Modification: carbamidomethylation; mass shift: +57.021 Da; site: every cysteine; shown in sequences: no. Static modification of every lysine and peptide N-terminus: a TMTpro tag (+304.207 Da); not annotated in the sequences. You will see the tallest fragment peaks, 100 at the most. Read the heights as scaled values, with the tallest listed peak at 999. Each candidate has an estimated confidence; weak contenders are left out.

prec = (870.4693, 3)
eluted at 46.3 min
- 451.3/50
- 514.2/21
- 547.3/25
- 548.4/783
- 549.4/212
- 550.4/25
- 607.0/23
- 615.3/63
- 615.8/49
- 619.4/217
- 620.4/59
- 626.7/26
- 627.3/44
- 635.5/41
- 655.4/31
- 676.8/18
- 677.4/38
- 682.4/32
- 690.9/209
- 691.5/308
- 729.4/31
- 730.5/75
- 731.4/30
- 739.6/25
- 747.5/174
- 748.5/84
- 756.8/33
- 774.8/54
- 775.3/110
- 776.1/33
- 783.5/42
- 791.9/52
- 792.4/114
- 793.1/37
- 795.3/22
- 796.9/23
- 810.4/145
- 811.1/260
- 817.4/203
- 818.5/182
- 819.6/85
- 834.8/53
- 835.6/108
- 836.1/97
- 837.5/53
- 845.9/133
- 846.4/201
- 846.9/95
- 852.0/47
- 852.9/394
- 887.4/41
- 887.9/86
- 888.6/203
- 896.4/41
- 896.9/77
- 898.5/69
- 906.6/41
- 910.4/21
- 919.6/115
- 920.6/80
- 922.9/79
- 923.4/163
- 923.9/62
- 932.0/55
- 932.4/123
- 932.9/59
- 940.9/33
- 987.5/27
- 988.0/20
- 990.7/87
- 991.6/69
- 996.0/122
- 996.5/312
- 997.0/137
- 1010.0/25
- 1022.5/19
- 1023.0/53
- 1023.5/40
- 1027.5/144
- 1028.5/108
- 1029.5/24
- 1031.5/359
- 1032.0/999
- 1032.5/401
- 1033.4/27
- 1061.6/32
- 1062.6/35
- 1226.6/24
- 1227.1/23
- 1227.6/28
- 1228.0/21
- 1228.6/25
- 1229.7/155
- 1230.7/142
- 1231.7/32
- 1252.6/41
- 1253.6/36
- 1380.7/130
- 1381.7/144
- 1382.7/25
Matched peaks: y1 451.3, y2 548.4, y3 619.4, y4 747.5, y5 818.5, y6 919.6, y7 990.7, y8 1061.6, y10 1229.7, y10++ 615.3, y13++ 792.4, b4 655.4, b6 783.5, b7 898.5, b8 1027.5, b10 1252.6, b11 1380.7, b11++ 690.9, b13++ 775.3, b14++ 810.4, b15++ 846.4, b16++ 896.4, b17++ 932.4, b18++ 996.5, b19++ 1032.0, b16-NH3++ or b16-H2O++ 887.9, y2 M+1 549.4, y3 M+1 620.4, y4 M+1 748.5, y5 M+1 819.6, y6 M+1 920.6, y7 M+1 991.6, b8 M+1 1028.5, y10 M+1 1230.7, b10 M+1 1253.6
Possible identities:
  VGGHGADEPQQPAAATAQAPK 0.99
Mods: only the fixed ones
Elemental formula: C100[13C]14H183N29[15N]4O36
Error: +0.2 ppm
Protein: Phage tail sheath protein FI (KY5_5461c, A0A291QFI6)
Position in protein: 85-105
Organism: Streptomyces formicae
Neutral mass: 2608.386 Da
Order taken from the database: V1-H4, G5-A6, P9-Q10, P12-A13

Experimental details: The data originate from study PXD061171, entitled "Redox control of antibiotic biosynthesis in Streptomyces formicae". Sampled organism(s): Streptomyces formicae. Sample details: material: whole-cell biomass; medium: SFM agar; time: 5 days growth. Protease: trypsin. Fragmentation: CID; instrument: Orbitrap Eclipse. Fragments were measured at unit resolution, so match them within 0.5 m/z.